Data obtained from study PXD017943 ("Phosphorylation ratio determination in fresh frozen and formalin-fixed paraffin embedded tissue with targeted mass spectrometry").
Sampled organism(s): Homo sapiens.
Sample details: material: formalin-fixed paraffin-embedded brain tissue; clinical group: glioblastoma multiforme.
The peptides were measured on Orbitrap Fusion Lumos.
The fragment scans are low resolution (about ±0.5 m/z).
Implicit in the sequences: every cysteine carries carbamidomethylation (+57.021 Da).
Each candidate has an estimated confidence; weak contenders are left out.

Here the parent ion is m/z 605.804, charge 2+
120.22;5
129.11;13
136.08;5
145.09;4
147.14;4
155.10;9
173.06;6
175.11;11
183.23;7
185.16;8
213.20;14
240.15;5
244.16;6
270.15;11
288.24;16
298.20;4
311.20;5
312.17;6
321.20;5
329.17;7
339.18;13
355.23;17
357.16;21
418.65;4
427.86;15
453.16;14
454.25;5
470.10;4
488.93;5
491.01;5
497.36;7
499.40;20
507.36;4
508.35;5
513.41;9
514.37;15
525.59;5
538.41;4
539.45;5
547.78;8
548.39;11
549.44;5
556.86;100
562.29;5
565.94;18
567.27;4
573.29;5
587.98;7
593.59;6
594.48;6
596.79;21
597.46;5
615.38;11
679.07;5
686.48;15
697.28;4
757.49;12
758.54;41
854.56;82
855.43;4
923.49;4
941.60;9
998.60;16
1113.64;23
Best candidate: M[Oxidation]KQLPAAT[Phospho]VR
Confidence: 0.85
PTMs: oxidation on M1 and phosphorylation on T8
Chemical formula: C48H88N15O17PS
Calculated monoisotopic mass: 1209.5941 Da
Backbone bonds with an ion: 1 of 9
Order not shown by the fragments: M1-V9
Peak assignments: {"a1": 120.22, "y1": 175.11, "y7-H3PO4++": 355.23, "y3-H3PO4": 357.16, "y5-H3PO4 or b4-H2O": 499.40, "y4-H2O": 508.35, "precursor-H3PO4++": 556.86, "precursor-H2O++": 596.79}